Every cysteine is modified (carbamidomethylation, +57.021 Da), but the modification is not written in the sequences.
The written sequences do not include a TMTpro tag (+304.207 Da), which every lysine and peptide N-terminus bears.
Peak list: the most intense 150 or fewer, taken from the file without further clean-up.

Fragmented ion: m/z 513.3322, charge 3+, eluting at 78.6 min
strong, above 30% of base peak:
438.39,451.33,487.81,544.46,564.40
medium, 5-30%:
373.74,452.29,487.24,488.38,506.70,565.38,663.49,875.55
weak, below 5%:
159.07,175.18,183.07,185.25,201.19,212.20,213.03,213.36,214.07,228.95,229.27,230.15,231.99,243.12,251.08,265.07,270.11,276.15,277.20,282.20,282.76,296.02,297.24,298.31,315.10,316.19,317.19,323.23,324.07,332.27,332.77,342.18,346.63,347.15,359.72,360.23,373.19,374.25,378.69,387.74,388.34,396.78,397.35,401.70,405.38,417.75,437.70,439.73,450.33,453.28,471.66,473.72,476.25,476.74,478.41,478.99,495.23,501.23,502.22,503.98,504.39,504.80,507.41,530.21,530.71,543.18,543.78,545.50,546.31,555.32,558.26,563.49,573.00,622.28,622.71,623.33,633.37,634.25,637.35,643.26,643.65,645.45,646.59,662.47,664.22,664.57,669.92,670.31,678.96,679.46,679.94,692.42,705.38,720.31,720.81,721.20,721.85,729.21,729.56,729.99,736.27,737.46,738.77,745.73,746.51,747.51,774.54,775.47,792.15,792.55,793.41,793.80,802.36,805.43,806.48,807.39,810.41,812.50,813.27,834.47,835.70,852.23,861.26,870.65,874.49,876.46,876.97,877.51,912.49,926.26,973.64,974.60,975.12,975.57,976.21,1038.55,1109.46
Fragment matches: 487.81: b6++, 544.46: b7++, 451.33: y1, 564.40: y2, 438.39: b5++, 875.55: b5, 373.74: b4++, 452.29: y1 isotope, 565.38: y2 isotope, 663.49: y3, 396.78: y4++, 746.51: b4, 633.37: b3, 332.27: y3++, 974.60: b6, 792.55: y4, 282.76: y2++, 876.46: b5 isotope, 747.51: b4 isotope, 793.41: y4 isotope, 634.25: b3 isotope
Top candidate: SQLIEVIK
Posterior probability: 0.99
Other candidates: -
Elemental formula: C58[13C]14H126N12[15N]4O19
Monoisotopic mass: 1536.9736 Da
Mass error: +0.7 ppm
Intensity explained: 79%
Cleavages seen: 5 of 7
Taxon: Streptomyces formicae
Measured neutral mass: 1536.975 Da
Order not shown by the fragments: S1-L3

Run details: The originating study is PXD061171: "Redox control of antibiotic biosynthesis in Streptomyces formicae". The biological material was derived from Streptomyces formicae. The protease here was trypsin. The peptide ions were fragmented by CID; the mass spectrometer was Orbitrap Eclipse. Fragment m/z values are accurate only to about 0.5.